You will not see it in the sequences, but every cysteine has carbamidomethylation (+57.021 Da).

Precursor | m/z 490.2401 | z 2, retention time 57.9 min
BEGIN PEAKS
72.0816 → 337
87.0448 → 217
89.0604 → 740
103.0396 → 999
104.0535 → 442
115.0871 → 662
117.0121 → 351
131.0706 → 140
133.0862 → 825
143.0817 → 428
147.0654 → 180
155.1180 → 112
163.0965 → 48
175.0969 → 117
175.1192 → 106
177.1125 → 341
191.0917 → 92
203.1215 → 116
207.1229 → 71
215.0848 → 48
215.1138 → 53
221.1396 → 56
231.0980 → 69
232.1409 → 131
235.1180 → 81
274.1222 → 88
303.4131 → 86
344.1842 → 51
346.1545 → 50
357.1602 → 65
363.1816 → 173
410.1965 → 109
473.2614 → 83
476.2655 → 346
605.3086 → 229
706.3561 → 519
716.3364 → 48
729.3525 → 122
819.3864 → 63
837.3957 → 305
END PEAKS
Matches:
- [+43.0058]-VMTELMGR	90%
PTMs: carbamylation on the N-terminus | Intensity explained: 46% | Cleavages seen: 7 of 7 | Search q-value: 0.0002 | Protein match: Argininosuccinate lyase (argH, A0A0S4KSE4) | Residues: 354-361 | Neutral mass: 978.466 Da | Order not fixed by the main ion series: none
Fragment annotation: 72.0816 is immonium V | 104.0535 is immonium M | 115.0871 is a1 | 143.0817 is b1 | 175.1192 is y1 | 215.1138 is y2-NH3 | 231.0980 is internal TE | 232.1409 is y2 | 274.1222 is b2 | 344.1842 is internal TEL | 346.1545 is y3-NH3 | 357.1602 is b3-H2O | 363.1816 is y3 | 410.1965 is y7-H2O++ | 476.2655 is y4 | 605.3086 is y5 | 706.3561 is y6 | 819.3864 is y7-H2O | 837.3957 is y7

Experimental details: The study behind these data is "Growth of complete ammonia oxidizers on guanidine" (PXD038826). Species: Candidatus Nitrospira inopinata. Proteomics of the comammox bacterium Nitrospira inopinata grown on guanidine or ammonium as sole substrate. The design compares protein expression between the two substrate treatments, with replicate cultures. The proteins underwent trypsin digestion. Note that the data were acquired on Q Exactive HF with HCD fragmentation.